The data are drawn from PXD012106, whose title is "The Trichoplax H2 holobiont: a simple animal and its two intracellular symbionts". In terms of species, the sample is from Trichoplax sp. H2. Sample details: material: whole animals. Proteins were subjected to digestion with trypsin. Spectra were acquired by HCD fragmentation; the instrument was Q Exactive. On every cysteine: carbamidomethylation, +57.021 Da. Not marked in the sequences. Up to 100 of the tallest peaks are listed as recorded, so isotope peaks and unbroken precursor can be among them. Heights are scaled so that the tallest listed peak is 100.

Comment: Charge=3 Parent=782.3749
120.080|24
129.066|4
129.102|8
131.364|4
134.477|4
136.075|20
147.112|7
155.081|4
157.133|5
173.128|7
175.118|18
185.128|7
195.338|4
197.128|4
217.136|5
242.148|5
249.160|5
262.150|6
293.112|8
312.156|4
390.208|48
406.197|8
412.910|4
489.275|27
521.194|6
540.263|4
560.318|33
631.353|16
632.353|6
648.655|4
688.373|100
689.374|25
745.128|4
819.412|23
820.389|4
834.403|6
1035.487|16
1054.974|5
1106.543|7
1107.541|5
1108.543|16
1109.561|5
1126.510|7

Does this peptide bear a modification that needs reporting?
No modification to report.

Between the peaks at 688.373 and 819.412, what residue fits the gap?
Taking the difference yields 131.039, in agreement with methionine (M), residue mass 131.040.

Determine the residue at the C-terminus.
R, arginine.

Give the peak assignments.
175.118 -> y1 +R | 262.150 -> y2 +S | 390.208 -> y4 +GA | 489.275 -> y5 +V | 560.318 -> y6 +A | 631.353 -> y7 +A | 688.373 -> y8 +G | 819.412 -> y9 +M | 1035.487 -> y11 +DT | 1106.543 -> y12 +A | 521.194 -> b5 | 834.403 -> b8 +SLL | 1126.510 -> b10 +YE | 129.066 -> internal GA | 157.133 -> internal LA-28 | 185.128 -> internal LA | 242.148 -> internal AAV | 293.112 -> internal YE | 406.197 -> internal LYE | 120.080 -> imm F | 136.075 -> imm Y | 632.353 -> y7 iso1 | 689.374 -> y8 iso1 | 1107.541 -> y12 iso1

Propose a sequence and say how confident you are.
SGDNFSLLYELADTMGAAVGASR
Confidence: firm, 99%
Other candidates: none

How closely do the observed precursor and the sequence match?
Calculated m/z 782.3741 implies an error of +1.0 ppm.